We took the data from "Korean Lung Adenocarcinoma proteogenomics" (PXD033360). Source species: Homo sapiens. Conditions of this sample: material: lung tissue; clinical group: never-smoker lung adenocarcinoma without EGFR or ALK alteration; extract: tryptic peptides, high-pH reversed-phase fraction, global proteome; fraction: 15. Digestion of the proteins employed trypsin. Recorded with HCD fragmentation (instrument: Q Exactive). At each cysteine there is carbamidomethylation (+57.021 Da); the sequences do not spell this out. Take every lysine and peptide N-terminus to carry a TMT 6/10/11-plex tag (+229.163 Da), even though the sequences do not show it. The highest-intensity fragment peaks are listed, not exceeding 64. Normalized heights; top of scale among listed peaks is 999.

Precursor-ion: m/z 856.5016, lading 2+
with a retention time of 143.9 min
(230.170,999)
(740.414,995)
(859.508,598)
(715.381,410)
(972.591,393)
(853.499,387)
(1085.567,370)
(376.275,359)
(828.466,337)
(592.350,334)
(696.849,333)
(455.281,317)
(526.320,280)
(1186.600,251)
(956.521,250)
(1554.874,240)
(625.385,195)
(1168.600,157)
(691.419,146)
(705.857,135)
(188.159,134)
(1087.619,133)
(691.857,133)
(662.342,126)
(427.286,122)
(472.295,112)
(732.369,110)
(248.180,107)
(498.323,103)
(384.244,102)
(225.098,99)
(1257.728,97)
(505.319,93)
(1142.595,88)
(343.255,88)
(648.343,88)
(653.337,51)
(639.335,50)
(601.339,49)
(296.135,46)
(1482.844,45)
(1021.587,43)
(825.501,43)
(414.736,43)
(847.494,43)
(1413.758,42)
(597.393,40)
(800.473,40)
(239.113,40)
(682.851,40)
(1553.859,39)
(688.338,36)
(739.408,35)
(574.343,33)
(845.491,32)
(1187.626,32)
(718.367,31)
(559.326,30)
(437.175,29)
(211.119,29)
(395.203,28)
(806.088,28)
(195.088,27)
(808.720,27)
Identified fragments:
* 376.275 = y1 +K
* 505.319 = y2 +E
* 592.350 = y3 +S
* 691.419 = y4 +V
* 859.508 = y6 +PA
* 972.591 = y7 +L
* 1087.619 = y8 +D
* 1257.728 = y10 +AV
* 384.244 = b2 +PG
* 455.281 = b3 +A
* 526.320 = b4 +A
* 625.385 = b5 +V
* 740.414 = b6 +D
* 853.499 = b7 +L
* 1021.587 = b9 +PA
* 574.343 = y3-H2O
* 427.286 = a3
* 498.323 = a4
* 597.393 = a5
* 825.501 = a7
* 847.494 = p-H2O^2
* 230.170 = cleaved tag
Peptide: PGAAVDLPAVSEK - secure
Modifications: only the fixed ones; Elemental formula: C71[13C]8H132N16[15N]2O23; Calculated mass: 1710.9922 Da; Intensity explained: 57%; Bond coverage: 10 of 12; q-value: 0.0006; Neutral mass: 1710.989 Da; Termini: one end was not made by the enzyme; Residues the ladder does not order: P1-G2, P8-A9